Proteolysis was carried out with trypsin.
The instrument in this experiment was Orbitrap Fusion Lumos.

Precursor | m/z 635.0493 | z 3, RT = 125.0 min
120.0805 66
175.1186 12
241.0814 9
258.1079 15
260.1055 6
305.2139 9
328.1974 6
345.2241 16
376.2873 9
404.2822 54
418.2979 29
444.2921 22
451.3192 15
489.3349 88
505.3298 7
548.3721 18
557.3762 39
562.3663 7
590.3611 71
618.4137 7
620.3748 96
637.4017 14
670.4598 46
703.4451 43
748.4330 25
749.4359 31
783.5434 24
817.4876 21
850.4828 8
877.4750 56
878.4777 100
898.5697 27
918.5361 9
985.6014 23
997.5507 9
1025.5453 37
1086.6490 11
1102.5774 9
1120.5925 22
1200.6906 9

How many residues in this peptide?
14 residues.

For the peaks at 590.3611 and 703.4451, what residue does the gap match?
The gap is 113.0840, which matches leucine or isoleucine (L/I), residue mass 113.0841.

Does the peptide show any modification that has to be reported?
Affirmative: a TMTpro tag on the N-terminus.

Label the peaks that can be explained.
ion	m/z
y1 +R	175.1186
y3 +GL	345.2241
y4 +V	444.2921
y5 +L	557.3762
y6 +I	670.4598
y7 +I	783.5434
y8 +D	898.5697
y9 +S	985.6014
y10 +T	1086.6490
y11 +N	1200.6906
b1 +[+304.2071]-V	404.2822
b2 +W	590.3611
b3 +I	703.4451
b4 +N	817.4876
b5 +T	918.5361
b7 +SD	1120.5925
y3-NH3	328.1974
b7-H2O	1102.5774
a1	376.2873
a2	562.3663
intact tag	305.2139

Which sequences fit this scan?
[+304.2071]-VWINTSDIILVGLR
Confidence: very strong

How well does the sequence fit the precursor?
m/z calculated: 635.0494. Resulting error: -0.1 ppm.

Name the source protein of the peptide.
Eukaryotic translation initiation factor 1A, X-chromosomal (Eif1ax, Q8BMJ3), residues 69 to 82; it is shared, with other genes numbering 1.

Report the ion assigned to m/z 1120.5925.
m/z 1120.5925 is b7: the first 7 residues (VWINTSD), charge 1+.